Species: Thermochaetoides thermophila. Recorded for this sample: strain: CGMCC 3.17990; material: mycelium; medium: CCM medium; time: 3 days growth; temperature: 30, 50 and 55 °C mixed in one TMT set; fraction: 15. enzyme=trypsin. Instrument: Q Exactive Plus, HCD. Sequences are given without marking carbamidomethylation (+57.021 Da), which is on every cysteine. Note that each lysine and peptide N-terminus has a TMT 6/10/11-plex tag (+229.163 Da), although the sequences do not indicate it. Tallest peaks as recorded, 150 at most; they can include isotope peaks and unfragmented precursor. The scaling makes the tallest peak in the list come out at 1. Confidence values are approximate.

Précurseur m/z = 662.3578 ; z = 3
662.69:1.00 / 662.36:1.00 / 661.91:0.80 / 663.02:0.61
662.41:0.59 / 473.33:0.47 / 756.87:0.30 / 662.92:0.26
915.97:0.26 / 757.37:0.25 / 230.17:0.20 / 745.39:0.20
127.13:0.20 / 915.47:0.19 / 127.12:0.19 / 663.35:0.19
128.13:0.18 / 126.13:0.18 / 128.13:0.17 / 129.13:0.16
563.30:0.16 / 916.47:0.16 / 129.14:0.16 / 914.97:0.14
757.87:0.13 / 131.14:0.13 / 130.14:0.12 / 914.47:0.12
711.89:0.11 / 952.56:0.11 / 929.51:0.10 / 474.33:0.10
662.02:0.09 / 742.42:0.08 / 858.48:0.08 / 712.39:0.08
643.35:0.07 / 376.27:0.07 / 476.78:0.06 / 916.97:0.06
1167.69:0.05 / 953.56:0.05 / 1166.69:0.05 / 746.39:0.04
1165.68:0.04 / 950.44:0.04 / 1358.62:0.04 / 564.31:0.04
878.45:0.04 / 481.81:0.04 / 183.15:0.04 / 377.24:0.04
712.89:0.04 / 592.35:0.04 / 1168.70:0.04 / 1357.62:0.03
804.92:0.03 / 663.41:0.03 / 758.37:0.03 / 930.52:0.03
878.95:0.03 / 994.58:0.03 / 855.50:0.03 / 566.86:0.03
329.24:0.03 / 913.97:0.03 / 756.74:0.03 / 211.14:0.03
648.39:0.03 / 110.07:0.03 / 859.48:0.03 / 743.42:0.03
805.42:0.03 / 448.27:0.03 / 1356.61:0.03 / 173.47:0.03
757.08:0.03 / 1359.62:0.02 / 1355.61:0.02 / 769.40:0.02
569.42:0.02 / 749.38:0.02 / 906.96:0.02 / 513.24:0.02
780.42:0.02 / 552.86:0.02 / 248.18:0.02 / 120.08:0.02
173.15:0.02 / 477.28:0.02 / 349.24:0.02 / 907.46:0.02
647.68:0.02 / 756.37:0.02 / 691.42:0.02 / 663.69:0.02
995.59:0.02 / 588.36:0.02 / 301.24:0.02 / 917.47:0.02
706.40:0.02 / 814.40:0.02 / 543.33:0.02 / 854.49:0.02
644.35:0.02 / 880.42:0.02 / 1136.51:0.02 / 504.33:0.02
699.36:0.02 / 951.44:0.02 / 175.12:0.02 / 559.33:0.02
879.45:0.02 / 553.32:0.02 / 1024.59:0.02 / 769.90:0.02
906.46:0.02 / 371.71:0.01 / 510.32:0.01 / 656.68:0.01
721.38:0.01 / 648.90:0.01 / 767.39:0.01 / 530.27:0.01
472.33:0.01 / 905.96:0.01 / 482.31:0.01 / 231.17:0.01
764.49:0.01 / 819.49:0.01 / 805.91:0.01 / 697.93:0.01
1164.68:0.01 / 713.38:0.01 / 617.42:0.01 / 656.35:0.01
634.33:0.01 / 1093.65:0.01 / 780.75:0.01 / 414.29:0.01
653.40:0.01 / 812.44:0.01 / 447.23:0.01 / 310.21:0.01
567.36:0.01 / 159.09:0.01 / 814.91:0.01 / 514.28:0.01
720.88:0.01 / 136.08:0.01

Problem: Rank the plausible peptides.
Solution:
#1 FADWMCKDPK: 0.99

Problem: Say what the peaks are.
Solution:
Imm-F	120.08
tag reporter	126.13
tag reporter	127.12
tag reporter	127.13
tag reporter	128.13
tag reporter	128.13
tag reporter	129.13
tag reporter	129.14
tag reporter	130.14
tag reporter	131.14
Imm-W	159.09
whole tag	230.17
whole tag 13C	231.17
a(1)	349.24
y(1)	376.27
b(1)	377.24
b(2)	448.27
y(2)	473.33
y(2) 13C	474.33
y(5)^2+	553.32
b(3)	563.30
b(3) 13C	564.31
y(3)	588.36
prec-H2O^3+	656.35
prec-H2O^3+ 13C	656.68
prec^3+	662.36
prec^3+ 13C	662.69
prec^3+ 13C2	663.02
prec^3+ 13C3	663.35
b(7)^2+	699.36
y(7)^2+	711.89
y(7)^2+ 13C	712.39
y(7)^2+ 13C2	712.89
y(7)^2+ 13C3	713.38
a(4)	721.38
b(4)	749.38
b(8)^2+	756.87
b(8)^2+ 13C	757.37
b(8)^2+ 13C2	757.87
b(8)^2+ 13C3	758.37
y(8)^2+	769.40
y(8)^2+ 13C	769.90
y(9)^2+	804.92
y(9)^2+ 13C	805.42
b(5)	880.42
Further peaks fit a co-eluting peptide: KFLDGIYVSEK (3+), giving y(3) 592.35, y(4) 691.42, y(5) 854.49, y(7) 1024.59